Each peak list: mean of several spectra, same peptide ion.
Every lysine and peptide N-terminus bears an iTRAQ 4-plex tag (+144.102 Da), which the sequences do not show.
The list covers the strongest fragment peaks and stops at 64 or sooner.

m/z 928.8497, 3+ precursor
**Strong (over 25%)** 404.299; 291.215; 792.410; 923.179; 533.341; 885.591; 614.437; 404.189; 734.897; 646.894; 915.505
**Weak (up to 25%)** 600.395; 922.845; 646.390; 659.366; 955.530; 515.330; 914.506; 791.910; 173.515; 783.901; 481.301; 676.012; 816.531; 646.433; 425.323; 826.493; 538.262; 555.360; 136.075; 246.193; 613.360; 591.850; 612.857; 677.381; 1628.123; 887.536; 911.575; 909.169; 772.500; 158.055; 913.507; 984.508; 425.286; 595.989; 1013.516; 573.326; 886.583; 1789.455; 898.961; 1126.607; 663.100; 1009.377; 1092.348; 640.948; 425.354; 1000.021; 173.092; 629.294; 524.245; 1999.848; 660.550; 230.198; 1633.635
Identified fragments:
m/z 291.215: y1+ +K
m/z 404.299: y2+ +I
m/z 533.341: y3+ +E
m/z 646.433: y4+ +L
m/z 816.531: y6+ +GL
m/z 915.505: y16++
m/z 600.395: b4+
m/z 826.493: b6+ +PE
m/z 955.530: b7+ +E
m/z 612.857: b9++ +LR
m/z 677.381: b10++ +E
m/z 734.897: b11++ +D
m/z 792.410: b12++ +D
m/z 1013.516: b18++
m/z 1126.607: b20++ +LL
m/z 515.330: y3-H2O+
m/z 783.901: b12-NH3++
m/z 230.198: a1+
m/z 922.845: parent-H2O+++
m/z 923.179: parent-NH3+++
m/z 613.360: b9++ isotope
Proposed sequence: IVSRPEELREDDVGTGAGLLEIK (0.99)
Mods: only the fixed ones | Elemental formula: C115[13C]6H206N32[15N]2O40 | Intensity explained: 55%

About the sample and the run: Organism: Plasmodium falciparum. The method of fragmentation was HCD.